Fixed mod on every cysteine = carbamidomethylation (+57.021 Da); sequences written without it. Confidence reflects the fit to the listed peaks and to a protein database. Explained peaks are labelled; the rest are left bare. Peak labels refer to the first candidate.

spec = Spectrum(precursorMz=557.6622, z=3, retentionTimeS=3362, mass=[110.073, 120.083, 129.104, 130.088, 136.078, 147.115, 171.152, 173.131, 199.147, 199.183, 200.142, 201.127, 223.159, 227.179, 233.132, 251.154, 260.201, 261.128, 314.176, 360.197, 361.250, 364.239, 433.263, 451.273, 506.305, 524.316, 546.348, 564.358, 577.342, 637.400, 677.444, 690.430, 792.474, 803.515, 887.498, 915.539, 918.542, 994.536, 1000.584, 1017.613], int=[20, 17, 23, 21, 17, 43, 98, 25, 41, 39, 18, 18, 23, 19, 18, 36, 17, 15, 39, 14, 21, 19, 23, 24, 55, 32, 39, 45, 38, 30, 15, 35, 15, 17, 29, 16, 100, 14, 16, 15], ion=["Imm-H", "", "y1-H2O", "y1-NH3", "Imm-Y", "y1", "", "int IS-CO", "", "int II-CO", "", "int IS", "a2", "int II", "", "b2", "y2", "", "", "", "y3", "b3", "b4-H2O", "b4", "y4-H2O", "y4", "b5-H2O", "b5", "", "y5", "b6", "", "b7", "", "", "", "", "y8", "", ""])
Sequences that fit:
1. HIISLLDNQLYTIK (0.99)
Modifications: none
Calculated mass: 1669.9403 Da
Bond coverage: 11 of 13
Protein: DNA phosphorothioation-dependent restriction protein DptF (dptF, A0A1D2LKS2)
Position in protein: 182-195
Protein's organism: Brochothrix thermosphacta
Neutral mass: 1669.965 Da

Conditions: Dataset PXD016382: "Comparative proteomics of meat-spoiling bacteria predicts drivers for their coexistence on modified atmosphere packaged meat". Sample details: material: bacterial cells; medium: meat simulation medium; time: exponential growth phase. Peptides were produced with trypsin as the protease. How were the spectra acquired? On Q Exactive HF-X, using HCD.